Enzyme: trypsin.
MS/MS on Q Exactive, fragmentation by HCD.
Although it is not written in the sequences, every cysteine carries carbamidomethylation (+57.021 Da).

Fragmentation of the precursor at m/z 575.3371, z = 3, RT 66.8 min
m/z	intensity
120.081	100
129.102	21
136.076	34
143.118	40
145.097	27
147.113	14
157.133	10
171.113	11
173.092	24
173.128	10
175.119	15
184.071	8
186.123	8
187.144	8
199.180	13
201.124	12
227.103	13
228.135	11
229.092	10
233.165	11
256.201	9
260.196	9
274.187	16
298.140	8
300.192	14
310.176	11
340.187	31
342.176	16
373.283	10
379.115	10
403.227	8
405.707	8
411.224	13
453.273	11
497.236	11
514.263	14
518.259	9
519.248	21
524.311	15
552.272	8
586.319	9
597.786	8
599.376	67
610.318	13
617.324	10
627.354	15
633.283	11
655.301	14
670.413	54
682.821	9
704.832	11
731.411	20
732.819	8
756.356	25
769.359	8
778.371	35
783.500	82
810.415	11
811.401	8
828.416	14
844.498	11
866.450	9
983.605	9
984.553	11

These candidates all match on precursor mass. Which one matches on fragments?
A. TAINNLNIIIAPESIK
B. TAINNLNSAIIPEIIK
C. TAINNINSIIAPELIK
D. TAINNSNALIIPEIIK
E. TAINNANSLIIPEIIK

C

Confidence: high
Fragment matches: y1+ at 147.113; y2+ at 260.196; y3+ at 373.283; y3++ at 187.144; y5+ at 599.376; y5++ at 300.192; y6+ at 670.413; y7+ at 783.500; y9+ at 983.605; b2+ at 173.092; b5+ at 514.263; b6+ at 627.354; b8+ at 828.416; y1-H2O+ at 129.102; b5-NH3+ at 497.236; b6-NH3+ at 610.318; b8-H2O+ at 810.415; b8-NH3+ at 811.401; a2+ at 145.097; internal-APE at 298.140; internal-PEL at 340.187; internal-INN at 342.176; internal-IAPE at 411.224; internal-PELI at 453.273